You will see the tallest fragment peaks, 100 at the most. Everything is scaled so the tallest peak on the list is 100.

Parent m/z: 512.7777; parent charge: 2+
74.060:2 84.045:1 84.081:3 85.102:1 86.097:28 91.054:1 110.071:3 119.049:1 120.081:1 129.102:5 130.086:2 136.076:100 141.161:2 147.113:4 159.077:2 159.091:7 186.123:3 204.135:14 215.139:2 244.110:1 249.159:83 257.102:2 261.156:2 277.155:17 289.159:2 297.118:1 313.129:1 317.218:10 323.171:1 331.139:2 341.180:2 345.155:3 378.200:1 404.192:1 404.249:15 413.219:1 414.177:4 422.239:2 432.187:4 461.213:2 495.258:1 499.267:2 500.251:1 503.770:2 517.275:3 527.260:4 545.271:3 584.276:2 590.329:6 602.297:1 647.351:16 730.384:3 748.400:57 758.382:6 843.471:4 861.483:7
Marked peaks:
mz,ion
74.06,imm(T)
84.08,imm(K-NH3)
86.10,imm(L/I)
129.10,y1-H2O
130.09,y1-NH3
136.08,imm(Y)
147.11,y1
159.08,internal TG
159.09,imm(W)
186.12,y2-H2O
204.14,y2
215.14,internal LT
249.16,a2
277.16,b2
313.13,internal GWS-H2O
317.22,y3
331.14,internal GWS
345.16,internal TGW
378.20,b3
404.25,y4
422.24,y8-H2O++
432.19,internal TGWS
503.77,parent-H2O++
590.33,y5
647.35,y6
730.38,y7-H2O
748.40,y7
843.47,y8-H2O
861.48,y8
First choice: YLTGWSLGK
How sure: 99%
Precursor error: +1.9 ppm; Matched intensity: 88%; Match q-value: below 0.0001; From protein: Clavaminate synthase-like protein (SMACR_05800, A0A8S8ZLS0); Precursor neutral mass: 1023.541 Da; Order not shown by the fragments: none

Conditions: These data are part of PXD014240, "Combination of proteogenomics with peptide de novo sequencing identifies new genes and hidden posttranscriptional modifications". Species sampled: Sordaria macrospora. Recorded for this sample: strain: R19027 (wild type); genotype: wild type; genome: PRJNA391581; material: mycelium; time: 7 days; medium: BMM liquid medium; method: trypsin digestion, pH 8. Digested with trypsin.